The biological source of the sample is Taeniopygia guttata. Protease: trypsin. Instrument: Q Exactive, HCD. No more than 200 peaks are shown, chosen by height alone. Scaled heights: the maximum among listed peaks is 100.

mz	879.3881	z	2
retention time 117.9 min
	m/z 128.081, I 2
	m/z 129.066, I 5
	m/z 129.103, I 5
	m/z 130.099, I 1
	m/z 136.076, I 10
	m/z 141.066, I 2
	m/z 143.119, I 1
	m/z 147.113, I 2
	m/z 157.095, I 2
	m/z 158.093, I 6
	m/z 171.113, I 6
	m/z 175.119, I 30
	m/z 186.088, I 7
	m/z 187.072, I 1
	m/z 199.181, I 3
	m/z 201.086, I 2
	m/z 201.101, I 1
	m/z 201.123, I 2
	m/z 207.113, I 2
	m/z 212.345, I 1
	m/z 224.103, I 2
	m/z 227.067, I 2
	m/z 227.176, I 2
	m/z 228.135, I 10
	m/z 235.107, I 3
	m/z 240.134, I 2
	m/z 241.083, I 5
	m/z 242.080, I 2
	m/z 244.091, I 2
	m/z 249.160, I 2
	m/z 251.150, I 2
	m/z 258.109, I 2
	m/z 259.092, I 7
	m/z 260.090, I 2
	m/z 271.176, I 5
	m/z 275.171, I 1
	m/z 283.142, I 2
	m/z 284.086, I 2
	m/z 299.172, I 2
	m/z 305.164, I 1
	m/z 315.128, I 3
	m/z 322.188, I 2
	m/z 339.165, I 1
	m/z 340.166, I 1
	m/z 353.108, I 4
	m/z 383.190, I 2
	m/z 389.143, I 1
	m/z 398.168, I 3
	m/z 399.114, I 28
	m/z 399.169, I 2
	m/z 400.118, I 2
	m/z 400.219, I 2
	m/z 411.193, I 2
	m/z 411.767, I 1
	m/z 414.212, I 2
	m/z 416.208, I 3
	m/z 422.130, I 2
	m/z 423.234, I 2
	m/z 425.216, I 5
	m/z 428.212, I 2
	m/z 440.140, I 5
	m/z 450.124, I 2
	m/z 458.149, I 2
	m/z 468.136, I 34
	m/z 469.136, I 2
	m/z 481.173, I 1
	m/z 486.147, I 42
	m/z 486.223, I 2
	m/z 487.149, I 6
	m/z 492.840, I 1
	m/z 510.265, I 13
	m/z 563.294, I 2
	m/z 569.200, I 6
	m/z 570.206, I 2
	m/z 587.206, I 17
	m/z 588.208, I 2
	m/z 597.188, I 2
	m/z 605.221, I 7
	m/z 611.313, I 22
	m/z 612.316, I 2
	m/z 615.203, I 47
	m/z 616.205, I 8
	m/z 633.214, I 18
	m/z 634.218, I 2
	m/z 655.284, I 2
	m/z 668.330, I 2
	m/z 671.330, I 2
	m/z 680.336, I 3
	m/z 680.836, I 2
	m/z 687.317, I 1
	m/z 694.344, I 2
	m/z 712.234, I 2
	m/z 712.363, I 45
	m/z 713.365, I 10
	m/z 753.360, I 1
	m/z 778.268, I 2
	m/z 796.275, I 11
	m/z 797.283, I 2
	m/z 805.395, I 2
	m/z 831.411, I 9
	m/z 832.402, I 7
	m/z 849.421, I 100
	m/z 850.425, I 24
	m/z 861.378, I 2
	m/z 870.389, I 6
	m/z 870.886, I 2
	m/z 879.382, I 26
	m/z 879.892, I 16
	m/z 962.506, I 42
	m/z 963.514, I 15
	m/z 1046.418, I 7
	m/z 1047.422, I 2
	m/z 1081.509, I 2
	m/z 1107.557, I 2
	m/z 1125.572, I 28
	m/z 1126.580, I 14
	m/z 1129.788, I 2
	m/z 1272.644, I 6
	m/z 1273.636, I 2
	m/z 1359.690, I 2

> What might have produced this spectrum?
(-17.03)-QDGDSFYIHTTSTFR, probability 99%

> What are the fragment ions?
175.12 is y1; 322.19 is y2; 423.23 is y3; 510.27 is y4; 611.31 is y5; 712.36 is y6; 849.42 is y7; 425.22 is y7++; 962.51 is y8; 1125.57 is y9; 563.29 is y9++; 1272.64 is y10; 1359.69 is y11; 680.34 is y11++; 227.07 is b2; 284.09 is b3; 399.11 is b4; 486.15 is b5; 633.21 is b6; 796.28 is b7; 1046.42 is b9; 158.09 is y1-NH3; 305.16 is y2-NH3; 694.34 is y6-H2O; 831.41 is y7-H2O; 832.40 is y7-NH3; 416.21 is y7-H2O++; 1107.56 is y9-H2O; 671.33 is y11-H2O++; 468.14 is b5-H2O; 615.20 is b6-H2O; 778.27 is b7-H2O; 458.15 is a5; 605.22 is a6; 870.39 is prec-H2O++; 207.11 is int. SF-CO; 235.11 is int. SF; 242.08 is int. GDS-H2O; 251.15 is int. IH; 260.09 is int. GDS; 398.17 is int. SFY; 414.21 is int. YIH; 136.08 is imm Y; 399.17 is int. SFY 13C; 400.12 is b4 13C; 469.14 is b5-H2O 13C; 487.15 is b5 13C; 612.32 is y5 13C; 616.21 is b6-H2O 13C; 634.22 is b6 13C; 680.84 is y11++ 13C; 713.37 is y6 13C; 797.28 is b7 13C; 850.43 is y7 13C; 870.89 is prec-H2O++ 13C; 963.51 is y8 13C; 1047.42 is b9 13C; 1126.58 is y9 13C; 1273.64 is y10 13C

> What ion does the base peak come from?
You are looking at y7 at m/z 849.421, which corresponds to the last 7 residues (HTTSTFR), charge 1+.

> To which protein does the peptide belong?
Retinol binding protein 7 (RBP7, A0A674H0P5), residues 45 to 59.

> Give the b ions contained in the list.
b2, b3, b4, b5, b6, b7 and b9.

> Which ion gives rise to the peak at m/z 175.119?
At m/z 175.119: y1, corresponding to the last residue (R), charge 1+.